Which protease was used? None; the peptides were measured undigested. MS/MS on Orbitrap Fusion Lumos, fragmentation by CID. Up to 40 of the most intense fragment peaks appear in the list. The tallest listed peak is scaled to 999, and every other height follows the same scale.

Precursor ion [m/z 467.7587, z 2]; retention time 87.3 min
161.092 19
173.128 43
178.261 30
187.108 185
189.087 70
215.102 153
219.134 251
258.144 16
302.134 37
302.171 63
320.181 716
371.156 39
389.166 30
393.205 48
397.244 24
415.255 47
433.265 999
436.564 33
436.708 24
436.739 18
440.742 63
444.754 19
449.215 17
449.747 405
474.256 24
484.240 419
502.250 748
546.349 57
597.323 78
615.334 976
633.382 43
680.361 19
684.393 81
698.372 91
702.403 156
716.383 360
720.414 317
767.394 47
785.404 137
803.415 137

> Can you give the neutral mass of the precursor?
It comes to 933.503 Da, via (m/z − 1.00728) × 2.

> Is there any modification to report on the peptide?
None to report.

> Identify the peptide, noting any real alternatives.
DVSSILTSI
Probability correct: 99%
Other contenders: none found

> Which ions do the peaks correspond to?
y4 (433.265) | b6 (615.334) | b5 (502.250) | y3 (320.181) | b5-18 (484.240) | b7 (716.383) | y7 (720.414) | y2 (219.134) | a2 (187.108) | y7-18 (702.403) | b2 (215.102) | b8-18 (785.404) | b8 (803.415) | b7-18 (698.372) | b6-18 (597.323) | internal TS (189.087) | y3-18 (302.171) | y5 (546.349) | y4-18 (415.255) | y6 (633.382) | b4-18 (371.156) | b3 (302.134) | b4 (389.166) | a5 (474.256) | internal TS-28 (161.092)

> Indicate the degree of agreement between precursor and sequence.
Calculated m/z 467.7582 implies an error of +1.0 ppm.

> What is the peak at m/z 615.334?
Identity of m/z 615.334: b6 - the first 6 residues (DVSSIL), charge 1+.